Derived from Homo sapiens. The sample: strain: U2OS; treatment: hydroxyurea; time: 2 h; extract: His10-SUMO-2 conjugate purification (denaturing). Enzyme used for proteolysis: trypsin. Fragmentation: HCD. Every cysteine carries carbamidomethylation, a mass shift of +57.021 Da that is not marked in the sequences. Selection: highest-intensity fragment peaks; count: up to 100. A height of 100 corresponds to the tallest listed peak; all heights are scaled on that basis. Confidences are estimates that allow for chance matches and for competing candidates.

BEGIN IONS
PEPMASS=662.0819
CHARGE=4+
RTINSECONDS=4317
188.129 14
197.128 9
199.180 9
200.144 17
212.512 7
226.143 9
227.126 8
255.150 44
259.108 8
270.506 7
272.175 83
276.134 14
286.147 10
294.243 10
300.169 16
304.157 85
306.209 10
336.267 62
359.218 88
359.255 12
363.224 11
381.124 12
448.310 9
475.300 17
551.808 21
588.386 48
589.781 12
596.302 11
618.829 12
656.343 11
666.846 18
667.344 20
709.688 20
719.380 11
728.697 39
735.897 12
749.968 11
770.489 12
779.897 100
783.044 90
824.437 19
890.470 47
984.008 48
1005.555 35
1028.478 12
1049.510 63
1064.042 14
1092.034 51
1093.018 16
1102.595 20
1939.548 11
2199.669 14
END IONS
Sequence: WLYGCWFYRPNETFHLATRK
Confidence: 90%
Modifications: only the fixed ones
Precursor error: +7.1 ppm
Intensity explained: 24%
Bond coverage: 7 of 19
Protein: Protein polybromo-1 (PBRM1, Q86U86)
Taxon: Homo sapiens
Residues the ladder does not order: W1-L2, G4-W6, F7-N11, E12-F14, A17-K20
Explained peaks: y4 (475.300), y5 (588.386), y6++ (363.224), y9 (1102.595), y9++ (551.808), y14++ (890.470), y17++ (1092.034), b2 (300.169), a2 (272.175), YGC internal (381.124)